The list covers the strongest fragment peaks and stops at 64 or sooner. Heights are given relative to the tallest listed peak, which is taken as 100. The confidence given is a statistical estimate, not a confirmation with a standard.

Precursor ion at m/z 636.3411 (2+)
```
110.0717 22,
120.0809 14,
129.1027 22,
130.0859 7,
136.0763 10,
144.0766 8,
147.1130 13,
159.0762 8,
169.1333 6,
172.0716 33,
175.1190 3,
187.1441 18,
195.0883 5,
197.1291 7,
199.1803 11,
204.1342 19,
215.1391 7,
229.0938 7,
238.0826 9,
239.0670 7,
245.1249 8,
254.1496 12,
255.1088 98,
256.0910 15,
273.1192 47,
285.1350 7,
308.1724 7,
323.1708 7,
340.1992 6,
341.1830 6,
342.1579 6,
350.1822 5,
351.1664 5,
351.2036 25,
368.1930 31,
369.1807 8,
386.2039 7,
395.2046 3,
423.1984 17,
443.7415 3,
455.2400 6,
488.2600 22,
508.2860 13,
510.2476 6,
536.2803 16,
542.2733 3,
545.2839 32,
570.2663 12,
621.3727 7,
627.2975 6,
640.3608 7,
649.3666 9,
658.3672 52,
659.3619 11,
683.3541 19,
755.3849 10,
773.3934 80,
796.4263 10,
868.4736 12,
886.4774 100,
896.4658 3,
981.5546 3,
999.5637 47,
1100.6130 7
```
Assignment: NGTIIDLGHFGK
Confidence in the match: 99%
Next best: none
Modifications: none | Monoisotopic mass: 1270.6670 Da | Matched intensity: 79% | Backbone bonds with an ion: 10 of 11 | Precursor neutral mass: 1270.668 Da
Assignments: y1 (147.1130); y2 (204.1342); y3 (351.2036); y4 (488.2600); y5 (545.2839); y6 (658.3672); y7 (773.3934); y8 (886.4774); y8^2+ (443.7415); y9 (999.5637); y10 (1100.6130); b2 (172.0716); b3 (273.1192); b4 (386.2039); y1-18 (129.1027); y1-17 (130.0859); y7-18 (755.3849); y8-18 (868.4736); y9-18 (981.5546); b3-18 (255.1088); b3-17 (256.0910); b4-18 (368.1930); b4-17 (369.1807); a2 (144.0766); a3 (245.1249); internal-GT (159.0762); internal-TI-28 (187.1441); internal-GH (195.0883); internal-TI-18 (197.1291); internal-TI (215.1391); internal-HF (285.1350); internal-LGH (308.1724); internal-GHF (342.1579); internal-DLGH (423.1984); internal-LGHF (455.2400); H immonium (110.0717); F immonium (120.0809)

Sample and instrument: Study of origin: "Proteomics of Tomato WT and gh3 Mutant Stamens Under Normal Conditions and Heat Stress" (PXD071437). The sample was prepared from Solanum lycopersicum. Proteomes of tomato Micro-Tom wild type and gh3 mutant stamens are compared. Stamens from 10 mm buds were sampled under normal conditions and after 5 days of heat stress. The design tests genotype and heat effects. The sample: strain: Micro-Tom; material: stamens from 10 mm floral buds. Proteolytic enzyme: trypsin. Acquired on Q Exactive.